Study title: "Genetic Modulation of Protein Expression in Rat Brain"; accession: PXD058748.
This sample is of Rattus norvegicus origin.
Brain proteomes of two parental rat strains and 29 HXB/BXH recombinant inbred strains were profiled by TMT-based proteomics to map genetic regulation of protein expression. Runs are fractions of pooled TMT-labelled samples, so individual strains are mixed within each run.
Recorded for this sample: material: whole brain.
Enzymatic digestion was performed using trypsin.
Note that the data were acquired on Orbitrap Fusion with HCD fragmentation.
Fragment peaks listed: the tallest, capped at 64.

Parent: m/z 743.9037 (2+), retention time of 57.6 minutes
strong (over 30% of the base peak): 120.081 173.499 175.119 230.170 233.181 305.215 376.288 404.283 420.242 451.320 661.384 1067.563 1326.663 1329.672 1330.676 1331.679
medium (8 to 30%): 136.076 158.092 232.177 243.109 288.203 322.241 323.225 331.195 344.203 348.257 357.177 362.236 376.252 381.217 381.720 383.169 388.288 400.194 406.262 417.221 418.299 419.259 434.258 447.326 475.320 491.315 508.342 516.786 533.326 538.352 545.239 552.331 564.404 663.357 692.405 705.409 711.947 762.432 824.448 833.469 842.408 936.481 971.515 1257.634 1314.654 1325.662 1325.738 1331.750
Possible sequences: {"(+304.21)-DIQYFVNQR": "99%"}
PTMs: a TMTpro tag on the N-terminus; Formula: C61[13C]7H104N16[15N]2O19; Calculated mass: 1485.7901 Da; Organism: Rattus norvegicus; Order not shown by the fragments: N7-Q8
Explained peaks:
y1 +R: 175.119
y3 +NQ: 417.221
y5 +FV: 663.357
y8 +IQY: 1067.563
b1 +(+304.21)-D: 420.242
b2 +I: 533.326
b3 +Q: 661.384
b4 +Y: 824.448
b5 +F: 971.515
y1-NH3: 158.092
y3-NH3: 400.194
imm. F: 120.081
imm. Y: 136.076
tag ion: 305.215